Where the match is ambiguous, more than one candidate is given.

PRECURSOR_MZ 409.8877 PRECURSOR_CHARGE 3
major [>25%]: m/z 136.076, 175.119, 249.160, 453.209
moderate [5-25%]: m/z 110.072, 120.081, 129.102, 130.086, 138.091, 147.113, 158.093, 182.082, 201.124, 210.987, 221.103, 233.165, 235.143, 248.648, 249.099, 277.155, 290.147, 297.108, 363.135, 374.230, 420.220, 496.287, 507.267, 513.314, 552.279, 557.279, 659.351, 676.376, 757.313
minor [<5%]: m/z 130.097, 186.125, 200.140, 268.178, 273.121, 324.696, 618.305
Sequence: KRLDYVYDR (near certain, 99%)
Formula: C55H86N16O16 | Calculated mass: 1226.6408 Da | Intensity explained: 48% | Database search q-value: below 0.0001 | Source protein: Probable N-acetyl-LL-diaminopimelate aminotransferase (dapX, P16524) | Location: 292-300 | Observed mass: 1226.641 Da | Order taken from the database: K1-D4
Ion assignments: [(136.076, "immonium Y"), (158.093, "y1-NH3"), (175.119, "y1"), (248.648, "b4-NH3++"), (268.178, "b2-NH3"), (273.121, "y2-NH3"), (290.147, "y2"), (453.209, "y3"), (496.287, "b4-NH3"), (513.314, "b4"), (552.279, "y4"), (659.351, "b5-NH3"), (676.376, "b5")]

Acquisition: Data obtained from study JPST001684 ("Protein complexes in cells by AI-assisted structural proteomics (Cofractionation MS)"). The sample under study is from Bacillus subtilis subsp. subtilis str. 168. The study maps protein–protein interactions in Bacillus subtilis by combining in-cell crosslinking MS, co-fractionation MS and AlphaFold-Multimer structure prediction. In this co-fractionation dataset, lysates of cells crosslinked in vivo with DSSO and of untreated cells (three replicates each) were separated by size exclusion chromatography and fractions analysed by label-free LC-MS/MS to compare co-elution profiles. Recorded for this sample: strain: 168. The proteins underwent trypsin digestion. These spectra were measured on Q Exactive.